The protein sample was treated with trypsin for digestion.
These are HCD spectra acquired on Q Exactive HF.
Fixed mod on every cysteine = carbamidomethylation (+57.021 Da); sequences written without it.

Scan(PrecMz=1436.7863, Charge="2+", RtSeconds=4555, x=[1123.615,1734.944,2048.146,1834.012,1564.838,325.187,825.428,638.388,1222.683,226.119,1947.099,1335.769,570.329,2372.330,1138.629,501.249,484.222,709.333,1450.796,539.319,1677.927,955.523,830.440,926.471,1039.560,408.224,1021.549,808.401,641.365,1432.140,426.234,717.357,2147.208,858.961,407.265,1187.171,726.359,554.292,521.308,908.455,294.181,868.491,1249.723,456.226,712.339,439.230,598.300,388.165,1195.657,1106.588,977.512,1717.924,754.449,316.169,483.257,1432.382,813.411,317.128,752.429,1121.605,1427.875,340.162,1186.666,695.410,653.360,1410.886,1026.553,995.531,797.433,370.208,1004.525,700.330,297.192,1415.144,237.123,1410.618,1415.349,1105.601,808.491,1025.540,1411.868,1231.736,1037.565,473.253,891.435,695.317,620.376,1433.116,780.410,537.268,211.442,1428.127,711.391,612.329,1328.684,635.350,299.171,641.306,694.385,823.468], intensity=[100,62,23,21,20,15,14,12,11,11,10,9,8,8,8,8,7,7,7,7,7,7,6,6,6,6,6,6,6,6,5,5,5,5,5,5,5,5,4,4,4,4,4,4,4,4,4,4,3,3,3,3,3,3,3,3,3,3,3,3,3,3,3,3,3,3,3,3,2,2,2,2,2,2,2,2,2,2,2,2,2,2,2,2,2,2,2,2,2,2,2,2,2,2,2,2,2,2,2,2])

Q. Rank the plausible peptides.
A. IAMANPQVTLVGINDLVPASNLAYLFK
Probability correct: 0.99

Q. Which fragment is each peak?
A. PQ internal (226.119) | y2 (294.181) | NLA internal (299.171) | b3 (316.169) | MAN internal (317.128) | PQV internal (325.187) | NPQ internal (340.162) | AMAN internal (388.165) | y3 (407.265) | PQVT internal (426.234) | NPQV internal (439.230) | a5 (473.253) | PASNL internal (483.257) | b5-NH3 (484.222) | b5 (501.249) | PQVTL internal (539.319) | PASNLA internal (554.292) | y4 (570.329) | b6 (598.300) | PQVTLV internal (638.388) | y5 (641.365) | b7-NH3 (709.333) | b7 (726.359) | y6 (754.449) | a8 (797.433) | b8-NH3 (808.401) | b8 (825.428) | y7 (868.491) | b9 (926.471) | y8 (955.523) | b10-H2O (1021.549) | y9 (1026.553) | b10 (1039.560) | y10-H2O (1105.601) | y10-NH3 (1106.588) | b11-NH3 (1121.605) | y10 (1123.615) | b11 (1138.629) | y22²⁺ (1186.666) | y22²⁺ isotope (1187.171) | b12 (1195.657) | y11 (1222.683) | y12 (1335.769) | y13 (1450.796) | y14 (1564.838) | y15 (1677.927) | y16-NH3 (1717.924) | y16 (1734.944) | y17 (1834.012) | y18 (1947.099) | y19 (2048.146) | y20 (2147.208) | y22 (2372.330)